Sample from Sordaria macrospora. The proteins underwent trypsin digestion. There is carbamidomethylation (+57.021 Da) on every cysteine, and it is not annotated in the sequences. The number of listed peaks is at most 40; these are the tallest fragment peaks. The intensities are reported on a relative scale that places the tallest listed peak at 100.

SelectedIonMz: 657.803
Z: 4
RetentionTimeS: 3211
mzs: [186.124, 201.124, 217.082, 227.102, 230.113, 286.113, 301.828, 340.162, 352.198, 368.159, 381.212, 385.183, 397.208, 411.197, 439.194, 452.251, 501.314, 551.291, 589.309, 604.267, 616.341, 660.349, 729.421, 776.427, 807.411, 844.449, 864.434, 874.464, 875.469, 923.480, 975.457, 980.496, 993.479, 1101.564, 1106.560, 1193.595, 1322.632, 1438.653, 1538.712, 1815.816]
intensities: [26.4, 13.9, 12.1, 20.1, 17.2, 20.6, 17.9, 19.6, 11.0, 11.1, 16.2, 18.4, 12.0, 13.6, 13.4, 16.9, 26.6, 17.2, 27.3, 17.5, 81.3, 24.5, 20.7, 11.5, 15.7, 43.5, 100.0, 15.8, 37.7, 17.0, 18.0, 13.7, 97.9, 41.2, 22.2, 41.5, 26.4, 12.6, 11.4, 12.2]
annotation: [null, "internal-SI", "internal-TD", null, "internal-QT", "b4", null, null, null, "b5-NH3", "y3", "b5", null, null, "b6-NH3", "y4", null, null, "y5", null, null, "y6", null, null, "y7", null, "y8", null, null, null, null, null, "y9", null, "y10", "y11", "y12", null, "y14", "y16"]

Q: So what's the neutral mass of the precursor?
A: Computed: 2627.183 Da. Method: (m/z − 1.00728) × 4.

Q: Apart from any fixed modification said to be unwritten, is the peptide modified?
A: None to report.

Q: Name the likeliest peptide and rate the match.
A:
1. NGGGVAQTQYNTDESIEGFAHASFK	99%